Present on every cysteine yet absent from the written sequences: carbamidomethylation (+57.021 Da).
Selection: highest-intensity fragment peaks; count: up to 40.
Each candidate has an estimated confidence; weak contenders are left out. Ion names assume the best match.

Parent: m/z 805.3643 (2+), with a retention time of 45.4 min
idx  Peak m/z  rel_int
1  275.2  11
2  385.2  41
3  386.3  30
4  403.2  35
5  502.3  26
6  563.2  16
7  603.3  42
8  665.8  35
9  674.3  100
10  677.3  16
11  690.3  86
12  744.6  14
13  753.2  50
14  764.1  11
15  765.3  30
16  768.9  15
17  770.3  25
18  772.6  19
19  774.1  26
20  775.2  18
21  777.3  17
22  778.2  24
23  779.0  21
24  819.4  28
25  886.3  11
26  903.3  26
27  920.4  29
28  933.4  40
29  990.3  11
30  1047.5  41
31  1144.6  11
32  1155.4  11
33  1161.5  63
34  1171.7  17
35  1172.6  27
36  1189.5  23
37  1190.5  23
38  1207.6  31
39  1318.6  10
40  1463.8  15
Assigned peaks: 275.2 (y_2) | 403.2 (y_3) | 502.3 (y_4) | 603.3 (y_5) | 690.3 (y_6) | 819.4 (y_7) | 933.4 (y_8) | 1047.5 (y_9) | 1161.5 (y_10) | 674.3 (y_11++) | 563.2 (b_4) | 677.3 (b_5) | 920.4 (b_7) | 1207.6 (b_10) | 385.2 (y_3-H2O) | 1144.6 (y_10-NH3) | 903.3 (b_7-NH3) | 990.3 (b_8-NH3) | 1189.5 (b_10-H2O) | 1190.5 (b_10-NH3)
Peptide: DFWNNNESTVQQK 99%
Modified residues: none
Calculated mass: 1608.7168 Da
Mass error: -1.7 ppm
Explained intensity: 62%
Cleavages seen: 10 of 12
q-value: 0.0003
Measured neutral mass: 1608.714 Da

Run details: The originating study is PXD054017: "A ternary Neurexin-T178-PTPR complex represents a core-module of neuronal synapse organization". Organisms in this study: Mus musculus and Rattus norvegicus. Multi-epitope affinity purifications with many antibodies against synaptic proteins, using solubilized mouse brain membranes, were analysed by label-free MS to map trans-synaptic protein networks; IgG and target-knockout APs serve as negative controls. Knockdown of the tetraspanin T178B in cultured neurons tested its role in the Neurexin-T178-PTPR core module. Experimental condition: material: brain membrane fraction; treatment: affinity purification with anti-TAFA2; method: Orbitrap Elite, CID top10. Peptides were generated by digestion with trypsin. For these spectra the fragmentation method was CID. Expect fragment mass errors of up to 0.5 m/z.